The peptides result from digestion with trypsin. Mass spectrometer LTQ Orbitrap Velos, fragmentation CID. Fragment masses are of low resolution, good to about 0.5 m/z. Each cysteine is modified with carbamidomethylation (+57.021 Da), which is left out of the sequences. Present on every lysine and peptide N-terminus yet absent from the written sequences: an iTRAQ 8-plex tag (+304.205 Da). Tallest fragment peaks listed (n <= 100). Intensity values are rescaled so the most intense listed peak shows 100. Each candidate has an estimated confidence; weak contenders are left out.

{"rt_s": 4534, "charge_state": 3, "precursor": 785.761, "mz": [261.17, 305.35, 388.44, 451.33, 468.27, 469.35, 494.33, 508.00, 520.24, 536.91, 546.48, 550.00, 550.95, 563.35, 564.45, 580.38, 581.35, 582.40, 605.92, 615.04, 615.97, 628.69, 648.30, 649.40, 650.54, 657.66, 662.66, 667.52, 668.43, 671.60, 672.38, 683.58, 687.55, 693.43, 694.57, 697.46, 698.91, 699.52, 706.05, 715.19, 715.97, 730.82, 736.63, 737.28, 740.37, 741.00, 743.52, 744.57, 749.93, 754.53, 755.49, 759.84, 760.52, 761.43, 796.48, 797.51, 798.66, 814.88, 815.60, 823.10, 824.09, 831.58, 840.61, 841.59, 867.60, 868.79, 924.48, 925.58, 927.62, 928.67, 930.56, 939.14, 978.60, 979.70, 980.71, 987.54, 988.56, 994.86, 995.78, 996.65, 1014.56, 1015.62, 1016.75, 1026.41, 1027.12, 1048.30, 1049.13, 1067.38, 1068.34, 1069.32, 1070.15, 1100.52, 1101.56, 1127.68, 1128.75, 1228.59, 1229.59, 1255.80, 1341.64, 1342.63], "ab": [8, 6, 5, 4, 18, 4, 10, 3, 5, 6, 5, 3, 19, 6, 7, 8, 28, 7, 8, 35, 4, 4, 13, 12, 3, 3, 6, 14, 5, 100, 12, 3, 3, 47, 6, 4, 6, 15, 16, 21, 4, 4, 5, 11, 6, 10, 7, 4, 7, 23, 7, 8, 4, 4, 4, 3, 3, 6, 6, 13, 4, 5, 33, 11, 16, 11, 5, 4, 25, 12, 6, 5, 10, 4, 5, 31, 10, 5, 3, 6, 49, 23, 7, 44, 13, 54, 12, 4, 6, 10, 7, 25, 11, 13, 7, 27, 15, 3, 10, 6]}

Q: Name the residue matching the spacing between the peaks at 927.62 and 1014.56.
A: The separation is 86.94, consistent with serine (S) at residue mass 87.03.

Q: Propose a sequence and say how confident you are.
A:
1. YLSM[Oxidation]DGLQISSFKLE [0.99]

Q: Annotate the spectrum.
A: y2 261.17, y3 693.43, y4 840.61, y5 927.62, y6 1014.56, y7 1127.68, y7^2 564.45, y8 1255.80, b1 468.27, b2 581.35, b5 930.56, b6 987.54, b6^2 494.33, b7 1100.52, b7^2 550.95, b8 1228.59, b8^2 615.04, b9 1341.64, b9^2 671.60, b10^2 715.19, b13^2 1048.30, y6-18 996.65, b2-18 563.35, b10-18^2 706.05, b12-18^2 823.10, b1 M+1 469.35, b2 M+1 582.40, y3 M+1 694.57, y4 M+1 841.59, y5 M+1 928.67, b6 M+1 988.56, y6 M+1 1015.62, b7 M+1 1101.56, y7 M+1 1128.75, b8 M+1 1229.59, b9 M+1 1342.63

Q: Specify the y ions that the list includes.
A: y2, y3, y4, y5, y6, y7 and y8.

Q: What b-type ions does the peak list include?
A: b1, b2, b5, b6, b7, b8, b9, b10 and b13.

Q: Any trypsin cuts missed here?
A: The sequence shows 1: after K13.

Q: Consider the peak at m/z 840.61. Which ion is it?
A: The peak at m/z 840.61 is the ion y4, which here means the last 4 residues (FKLE), charge 1+.